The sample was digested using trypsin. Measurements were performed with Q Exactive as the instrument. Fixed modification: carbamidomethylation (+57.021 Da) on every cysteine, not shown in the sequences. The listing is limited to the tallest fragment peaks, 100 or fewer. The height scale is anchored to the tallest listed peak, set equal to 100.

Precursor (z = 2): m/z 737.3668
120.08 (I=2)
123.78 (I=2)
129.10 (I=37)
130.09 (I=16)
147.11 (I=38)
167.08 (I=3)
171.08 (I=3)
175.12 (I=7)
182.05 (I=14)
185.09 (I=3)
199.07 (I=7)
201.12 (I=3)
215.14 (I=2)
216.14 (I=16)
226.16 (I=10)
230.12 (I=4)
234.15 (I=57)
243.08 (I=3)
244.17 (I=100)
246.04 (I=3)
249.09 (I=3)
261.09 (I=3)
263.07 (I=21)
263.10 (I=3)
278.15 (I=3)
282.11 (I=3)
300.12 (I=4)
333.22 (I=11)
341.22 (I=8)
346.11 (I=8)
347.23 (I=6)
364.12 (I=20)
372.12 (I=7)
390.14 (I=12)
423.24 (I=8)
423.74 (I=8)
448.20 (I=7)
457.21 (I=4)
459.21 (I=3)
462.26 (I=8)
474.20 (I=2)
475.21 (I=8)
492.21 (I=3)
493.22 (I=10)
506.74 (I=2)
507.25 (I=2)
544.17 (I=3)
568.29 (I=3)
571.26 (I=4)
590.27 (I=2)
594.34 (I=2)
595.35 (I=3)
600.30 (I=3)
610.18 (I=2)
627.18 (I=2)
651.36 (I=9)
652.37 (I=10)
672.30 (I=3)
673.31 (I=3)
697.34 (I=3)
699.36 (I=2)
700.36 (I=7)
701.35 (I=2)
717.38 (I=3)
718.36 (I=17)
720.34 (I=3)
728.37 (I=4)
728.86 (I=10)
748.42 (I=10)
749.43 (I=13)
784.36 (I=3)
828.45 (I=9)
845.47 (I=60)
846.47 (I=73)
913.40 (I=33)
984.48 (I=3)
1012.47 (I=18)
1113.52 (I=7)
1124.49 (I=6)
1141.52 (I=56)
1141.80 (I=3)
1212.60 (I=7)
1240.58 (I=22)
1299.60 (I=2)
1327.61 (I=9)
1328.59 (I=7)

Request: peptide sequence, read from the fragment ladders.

A neutral mass of 1472.719 Da follows from the precursor at m/z 737.3668 with charge 2+.

y series | from C-terminus | start H2O + H+ (19.018):
y1 147.11: +128.09 = K
y2 234.15: +87.04 = S
y3 333.22: +99.07 = V
y4 462.26: +129.04 = E
Gap between the last y ion and the whole peptide (MH+): 1011.47 = a gap of unknown composition

b series, N-terminal end first, starting from the mass of a proton (1.007):
b ion 568.29: +567.28 = a gap of unknown composition
b ion 697.34: +129.05 = E
b ion 784.36: +87.02 = S
b ion 913.40: +129.04 = E
b ion 1012.47: +99.07 = V
b ion 1141.52: +129.05 = E
b ion 1240.58: +99.06 = V
b ion 1327.61: +87.03 = S
Going from the last b ion to the whole peptide (MH+ minus water): 128.11 = K

Together the steps give <gap 567.28>ESEVEVSK, with each open stretch written as its mass.

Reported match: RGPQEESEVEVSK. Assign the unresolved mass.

RGPQE weighs 567.277, for the gap of 567.28.
Whole peptide: calculated 1472.711 Da, measured 1472.719.

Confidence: 0.99
Marked peaks:
- 234.15: y2
- 1141.52: b10
- 147.11: y1
- 129.10: y1-H2O
- 913.40: b8
- 1240.58: b11
- 1012.47: b9
- 216.14: y2-H2O
- 130.09: y1-NH3
- 333.22: y3
- 728.86: precursor-NH3^2+
- 1327.61: b12
- 462.26: y4
- 1113.52: a10
- 1212.60: a11
- 448.20: b8-H2O^2+
- 1124.49: b10-NH3
- 457.21: b8^2+
- 728.37: precursor-H2O^2+
- 571.26: b10^2+
- 697.34: b6
- 568.29: b5
- 784.36: b7
- 984.48: a9
- 1299.60: y12-H2O
- 506.74: b9^2+